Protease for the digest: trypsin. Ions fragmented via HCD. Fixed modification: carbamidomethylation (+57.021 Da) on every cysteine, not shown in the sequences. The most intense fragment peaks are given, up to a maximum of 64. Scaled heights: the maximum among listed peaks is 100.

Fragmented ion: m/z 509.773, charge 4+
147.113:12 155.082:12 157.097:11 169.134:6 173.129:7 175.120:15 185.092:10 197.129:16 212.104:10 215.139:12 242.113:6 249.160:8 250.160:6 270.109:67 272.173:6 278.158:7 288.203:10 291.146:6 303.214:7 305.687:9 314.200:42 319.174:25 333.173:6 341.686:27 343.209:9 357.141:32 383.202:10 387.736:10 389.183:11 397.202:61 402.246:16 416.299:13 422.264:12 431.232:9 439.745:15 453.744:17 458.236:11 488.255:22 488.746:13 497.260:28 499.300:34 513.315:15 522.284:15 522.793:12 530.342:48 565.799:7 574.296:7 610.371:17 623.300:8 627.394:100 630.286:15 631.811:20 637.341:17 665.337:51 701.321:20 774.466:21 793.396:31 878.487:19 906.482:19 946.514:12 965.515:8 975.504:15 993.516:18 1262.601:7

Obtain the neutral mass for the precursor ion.
2035.063 Da, i.e. (m/z − 1.00728) × 4.

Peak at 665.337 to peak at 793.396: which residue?
Gap of 128.059 observed, consistent with residue mass 128.059 for glutamine (Q).

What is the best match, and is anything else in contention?
IEREHQISPGDFPNLRK
Estimated confidence: 0.99

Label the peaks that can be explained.
147.113 (y1), 155.082 (internal PG), 157.097 (internal SP-CO), 185.092 (internal SP), 212.104 (internal PN), 215.139 (a2), 242.113 (internal SPG), 270.109 (internal PGD), 303.214 (y2), 305.687 (y5-NH3^2), 314.200 (y5^2), 333.173 (b5^2), 357.141 (internal SPGD), 383.202 (b10^3), 387.736 (y6^2), 397.202 (b6^2), 416.299 (y3), 453.744 (b7^2), 488.255 (b8-H2O^2), 488.746 (b8-NH3^2), 497.260 (b8^2), 513.315 (y4-NH3), 522.284 (y9^2), 530.342 (y4), 565.799 (y10^2), 574.296 (b10^2), 610.371 (y5-NH3), 623.300 (b11-NH3^2), 627.394 (y5), 631.811 (b11^2), 637.341 (a5), 665.337 (b5), 774.466 (y6), 793.396 (b6), 878.487 (a7), 906.482 (b7), 946.514 (y8), 965.515 (a8), 975.504 (b8-H2O), 993.516 (b8)

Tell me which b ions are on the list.
b5, b6, b7, b8, b10 and b11.

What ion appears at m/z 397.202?
The peak at m/z 397.202 is b6^2: the first 6 residues (IEREHQ), charge 2+.

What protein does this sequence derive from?
EH domain-containing protein 1 (EHD1, F6U2W9), residues 359 to 375.

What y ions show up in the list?
y1, y2, y3, y4, y5, y6, y8, y9 and y10.